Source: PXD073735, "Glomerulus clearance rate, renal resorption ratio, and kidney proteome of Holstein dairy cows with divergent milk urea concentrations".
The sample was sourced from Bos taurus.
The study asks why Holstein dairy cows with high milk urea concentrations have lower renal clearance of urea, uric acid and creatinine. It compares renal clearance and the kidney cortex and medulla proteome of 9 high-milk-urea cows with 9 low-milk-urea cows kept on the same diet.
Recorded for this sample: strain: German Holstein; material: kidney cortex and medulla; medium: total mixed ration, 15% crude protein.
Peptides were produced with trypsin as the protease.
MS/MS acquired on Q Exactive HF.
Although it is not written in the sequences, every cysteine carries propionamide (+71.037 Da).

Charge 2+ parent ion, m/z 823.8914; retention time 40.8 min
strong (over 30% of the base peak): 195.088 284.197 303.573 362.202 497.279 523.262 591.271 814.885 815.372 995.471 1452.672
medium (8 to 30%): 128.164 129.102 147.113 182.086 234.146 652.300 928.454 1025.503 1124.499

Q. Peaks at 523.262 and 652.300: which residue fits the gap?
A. Spacing 129.038 -> glutamate (E), residue mass 129.043.

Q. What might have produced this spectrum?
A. HGSLQEYLQNDAGSK (0.99)

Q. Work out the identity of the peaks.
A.
| m/z | ion |
|---|---|
| 129.102 | y1-H2O |
| 147.113 | y1 |
| 195.088 | b2 |
| 234.146 | y2 |
| 362.202 | y4 |
| 523.262 | b5 |
| 591.271 | y6 |
| 652.300 | b6 |
| 814.885 | precursor-H2O++ |
| 815.372 | b7 |
| 928.454 | b8 |
| 995.471 | y9 |
| 1452.672 | y13 |

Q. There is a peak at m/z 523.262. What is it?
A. m/z 523.262 = b5; the first 5 residues (HGSLQ), charge 1+.

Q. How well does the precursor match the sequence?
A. Using the theoretical m/z of 823.8921, one obtains an error of -0.8 ppm.

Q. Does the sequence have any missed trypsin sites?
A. None were missed.